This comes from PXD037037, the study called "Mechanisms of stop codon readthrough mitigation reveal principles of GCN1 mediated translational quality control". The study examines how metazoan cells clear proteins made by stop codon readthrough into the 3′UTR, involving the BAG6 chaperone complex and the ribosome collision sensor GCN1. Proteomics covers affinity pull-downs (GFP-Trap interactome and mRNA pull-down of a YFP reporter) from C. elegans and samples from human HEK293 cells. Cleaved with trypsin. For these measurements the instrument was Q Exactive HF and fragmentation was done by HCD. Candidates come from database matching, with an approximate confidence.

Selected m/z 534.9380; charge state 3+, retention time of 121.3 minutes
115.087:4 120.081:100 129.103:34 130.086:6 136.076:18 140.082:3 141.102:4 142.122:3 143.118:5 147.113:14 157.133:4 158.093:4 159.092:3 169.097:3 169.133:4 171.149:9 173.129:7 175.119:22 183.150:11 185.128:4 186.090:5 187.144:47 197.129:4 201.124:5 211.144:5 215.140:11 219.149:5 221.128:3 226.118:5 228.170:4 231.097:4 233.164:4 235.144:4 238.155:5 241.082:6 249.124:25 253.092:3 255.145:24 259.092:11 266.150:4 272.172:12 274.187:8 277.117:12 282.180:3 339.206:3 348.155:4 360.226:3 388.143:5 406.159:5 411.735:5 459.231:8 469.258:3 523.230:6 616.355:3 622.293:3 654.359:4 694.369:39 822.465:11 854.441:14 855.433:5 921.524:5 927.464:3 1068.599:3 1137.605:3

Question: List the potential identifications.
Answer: {"FEEEFVKPQFFR": "99%"}

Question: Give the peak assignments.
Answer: 175.119 = y1, 469.258 = y3, 694.369 = y5, 822.465 = y6, 411.735 = y6++, 921.524 = y7, 1068.599 = y8, 277.117 = b2, 406.159 = b3, 158.093 = y1-NH3, 388.143 = b3-H2O, 249.124 = a2, 120.081 = immonium F

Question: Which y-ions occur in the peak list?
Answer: y1, y3, y5, y6, y7 and y8.

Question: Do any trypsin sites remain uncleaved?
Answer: None present.

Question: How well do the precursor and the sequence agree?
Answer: Calculated m/z 534.9366 implies an error of +2.7 ppm.

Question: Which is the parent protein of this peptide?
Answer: Cytoplasmic aconitate hydratase (aco-1, Q23500, Caenorhabditis elegans), residues 597 to 608.